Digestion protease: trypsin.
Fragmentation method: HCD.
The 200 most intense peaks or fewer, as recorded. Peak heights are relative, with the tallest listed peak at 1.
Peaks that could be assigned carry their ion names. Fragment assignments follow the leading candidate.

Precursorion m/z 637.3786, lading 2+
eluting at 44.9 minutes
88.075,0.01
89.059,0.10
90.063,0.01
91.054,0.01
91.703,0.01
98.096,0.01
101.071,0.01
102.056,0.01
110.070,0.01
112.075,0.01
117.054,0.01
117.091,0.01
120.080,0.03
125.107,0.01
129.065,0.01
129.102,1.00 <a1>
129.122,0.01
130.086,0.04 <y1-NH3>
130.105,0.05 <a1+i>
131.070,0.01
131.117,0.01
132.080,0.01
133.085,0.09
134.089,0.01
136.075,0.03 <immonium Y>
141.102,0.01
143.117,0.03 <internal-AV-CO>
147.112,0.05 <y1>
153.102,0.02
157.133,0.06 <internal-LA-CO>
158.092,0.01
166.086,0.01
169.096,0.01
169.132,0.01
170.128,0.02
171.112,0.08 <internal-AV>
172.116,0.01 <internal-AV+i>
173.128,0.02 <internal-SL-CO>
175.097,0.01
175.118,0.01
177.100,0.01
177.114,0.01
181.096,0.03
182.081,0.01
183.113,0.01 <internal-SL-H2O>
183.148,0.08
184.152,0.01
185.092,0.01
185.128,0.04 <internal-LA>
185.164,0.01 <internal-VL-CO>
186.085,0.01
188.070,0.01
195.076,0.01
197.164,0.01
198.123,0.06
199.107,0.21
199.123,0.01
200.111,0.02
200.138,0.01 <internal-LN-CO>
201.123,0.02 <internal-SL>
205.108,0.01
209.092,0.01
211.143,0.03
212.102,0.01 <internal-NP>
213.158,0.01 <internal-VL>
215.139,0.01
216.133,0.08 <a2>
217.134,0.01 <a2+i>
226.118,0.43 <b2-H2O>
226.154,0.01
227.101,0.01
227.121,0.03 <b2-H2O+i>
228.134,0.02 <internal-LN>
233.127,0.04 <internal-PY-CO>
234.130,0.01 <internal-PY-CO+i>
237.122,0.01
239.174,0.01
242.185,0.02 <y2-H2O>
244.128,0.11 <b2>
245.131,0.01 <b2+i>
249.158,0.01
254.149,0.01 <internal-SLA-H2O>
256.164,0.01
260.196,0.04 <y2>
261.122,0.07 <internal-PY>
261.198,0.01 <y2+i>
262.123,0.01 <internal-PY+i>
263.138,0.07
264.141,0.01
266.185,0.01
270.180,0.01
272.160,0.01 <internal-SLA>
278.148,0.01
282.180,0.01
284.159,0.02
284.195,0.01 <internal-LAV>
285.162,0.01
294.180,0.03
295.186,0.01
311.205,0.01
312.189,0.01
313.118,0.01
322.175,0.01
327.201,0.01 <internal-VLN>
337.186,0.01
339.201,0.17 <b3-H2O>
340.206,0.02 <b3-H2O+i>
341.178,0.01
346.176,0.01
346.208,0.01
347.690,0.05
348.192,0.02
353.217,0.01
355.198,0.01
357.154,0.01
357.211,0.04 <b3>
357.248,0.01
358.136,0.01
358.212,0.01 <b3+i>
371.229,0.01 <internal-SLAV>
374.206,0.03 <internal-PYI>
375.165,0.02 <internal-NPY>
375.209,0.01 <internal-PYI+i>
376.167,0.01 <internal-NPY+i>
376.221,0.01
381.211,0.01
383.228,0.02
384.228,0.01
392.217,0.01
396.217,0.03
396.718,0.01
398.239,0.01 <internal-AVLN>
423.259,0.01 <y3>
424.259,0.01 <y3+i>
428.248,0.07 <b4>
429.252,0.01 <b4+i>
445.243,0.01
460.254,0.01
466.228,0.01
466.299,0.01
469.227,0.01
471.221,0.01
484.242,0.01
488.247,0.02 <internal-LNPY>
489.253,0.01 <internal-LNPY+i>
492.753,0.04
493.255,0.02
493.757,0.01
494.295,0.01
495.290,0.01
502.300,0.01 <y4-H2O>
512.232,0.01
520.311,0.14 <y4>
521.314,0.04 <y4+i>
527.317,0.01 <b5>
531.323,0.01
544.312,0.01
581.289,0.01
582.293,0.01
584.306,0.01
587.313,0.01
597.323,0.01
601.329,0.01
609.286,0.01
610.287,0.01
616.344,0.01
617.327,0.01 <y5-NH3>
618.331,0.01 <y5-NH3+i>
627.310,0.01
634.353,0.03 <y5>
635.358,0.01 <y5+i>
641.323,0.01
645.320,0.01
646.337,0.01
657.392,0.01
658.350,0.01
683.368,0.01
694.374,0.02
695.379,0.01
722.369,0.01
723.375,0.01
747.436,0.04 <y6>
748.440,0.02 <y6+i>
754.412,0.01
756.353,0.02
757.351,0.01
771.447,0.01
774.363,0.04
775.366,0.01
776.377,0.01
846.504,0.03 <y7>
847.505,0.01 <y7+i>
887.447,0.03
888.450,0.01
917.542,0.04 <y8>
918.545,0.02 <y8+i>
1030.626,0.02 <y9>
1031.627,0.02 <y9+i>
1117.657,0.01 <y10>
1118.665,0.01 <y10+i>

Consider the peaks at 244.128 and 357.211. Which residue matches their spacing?
gap=113.083; residue=leucine or isoleucine (L/I); residue mass=113.084

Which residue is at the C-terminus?
Lysine, i.e. K.

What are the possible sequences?
(+57.02)-VSLAVLNPYIK
Confidence in the match: good, 90%

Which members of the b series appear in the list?
b2, b3, b4 and b5.

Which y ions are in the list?
y1, y2, y3, y4, y5, y6, y7, y8, y9 and y10.

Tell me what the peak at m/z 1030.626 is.
Ion y9 is the peak at m/z 1030.626: the last 9 residues (LAVLNPYIK), charge 1+.

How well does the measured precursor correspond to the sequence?
Calculation gives m/z 637.3794, hence an error of -1.2 ppm.